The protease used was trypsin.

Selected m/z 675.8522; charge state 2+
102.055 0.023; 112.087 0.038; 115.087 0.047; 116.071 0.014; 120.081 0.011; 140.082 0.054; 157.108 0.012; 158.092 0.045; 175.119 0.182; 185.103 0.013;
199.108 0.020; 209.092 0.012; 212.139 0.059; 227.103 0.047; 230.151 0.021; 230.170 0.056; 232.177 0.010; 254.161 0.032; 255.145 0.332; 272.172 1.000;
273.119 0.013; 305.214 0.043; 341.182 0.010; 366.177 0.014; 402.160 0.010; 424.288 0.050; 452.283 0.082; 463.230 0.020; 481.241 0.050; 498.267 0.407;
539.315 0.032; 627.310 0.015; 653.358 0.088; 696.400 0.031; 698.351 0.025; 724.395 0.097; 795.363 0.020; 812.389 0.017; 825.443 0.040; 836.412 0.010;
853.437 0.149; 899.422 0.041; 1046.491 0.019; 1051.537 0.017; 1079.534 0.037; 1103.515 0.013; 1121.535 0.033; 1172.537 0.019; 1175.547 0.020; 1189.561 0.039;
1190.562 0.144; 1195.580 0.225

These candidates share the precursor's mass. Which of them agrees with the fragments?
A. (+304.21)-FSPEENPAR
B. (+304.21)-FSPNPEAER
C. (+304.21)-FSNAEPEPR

(+304.21)-FSNAEPEPR, option C. Matched b and y fragment ions: 5 for A, 5 for B and 13 for C.

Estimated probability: 99%
Annotation: 102.06 is imm. E | 112.09 is imm. R-NH3 | 120.08 is imm. F | 157.11 is y1-H2O | 158.09 is y1-NH3 | 175.12 is y1 | 199.11 is internal EP-CO | 209.09 is internal EP-H2O | 227.10 is internal EP | 254.16 is y2-H2O | 255.15 is y2-NH3 | 272.17 is y2 | 273.12 is internal SNA | 305.21 is tag ion | 402.16 is internal SNAE | 424.29 is a1 | 452.28 is b1 | 481.24 is y4-NH3 | 498.27 is y4 | 539.32 is b2 | 627.31 is y5 | 653.36 is b3 | 696.40 is a4 | 698.35 is y6 | 724.40 is b4 | 795.36 is y7-NH3 | 812.39 is y7 | 825.44 is a5 | 836.41 is b5-NH3 | 853.44 is b5 | 899.42 is y8 | 1051.54 is a7 | 1079.53 is b7